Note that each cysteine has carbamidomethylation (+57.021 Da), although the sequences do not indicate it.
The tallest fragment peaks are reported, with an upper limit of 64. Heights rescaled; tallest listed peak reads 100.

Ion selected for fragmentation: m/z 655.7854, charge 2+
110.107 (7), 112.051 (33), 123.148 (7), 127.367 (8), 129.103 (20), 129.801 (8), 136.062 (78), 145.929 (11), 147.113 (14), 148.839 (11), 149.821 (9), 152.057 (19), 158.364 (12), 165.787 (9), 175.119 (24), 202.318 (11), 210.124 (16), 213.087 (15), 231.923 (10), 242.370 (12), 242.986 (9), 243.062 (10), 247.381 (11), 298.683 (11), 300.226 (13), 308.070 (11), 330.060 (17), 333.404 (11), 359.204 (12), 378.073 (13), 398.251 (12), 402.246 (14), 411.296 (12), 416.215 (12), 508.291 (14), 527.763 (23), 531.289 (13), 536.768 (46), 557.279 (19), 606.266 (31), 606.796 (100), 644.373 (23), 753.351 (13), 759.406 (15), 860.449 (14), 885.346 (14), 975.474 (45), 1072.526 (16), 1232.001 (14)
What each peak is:
m/z 175.119: y1
m/z 402.246: y3
m/z 531.289: y4
m/z 644.373: y5
m/z 759.406: y6
m/z 860.449: y7
m/z 975.474: y8
m/z 1072.526: y9
m/z 536.768: y9^2+
m/z 527.763: y9-H2O^2+
m/z 606.796: precursor-H3PO4^2+
ID: GT[Phospho]PDTDLEVQR
Probability correct: 0.99
Calculated mass: 1309.5551 Da | Precursor mass error: +0.9 ppm | Share of listed intensity explained: 37% | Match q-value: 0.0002 | Species: Mus musculus | Measured neutral mass: 1309.556 Da | Order not shown by the fragments: G1-T2, V9-Q10

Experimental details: The sample comes from Mus musculus. Recorded for this sample: material: cerebellar neural progenitor cells (primary culture); extract: phosphopeptides. Protein digestion was performed with trypsin. Mass spectrometer used: LTQ Orbitrap Elite.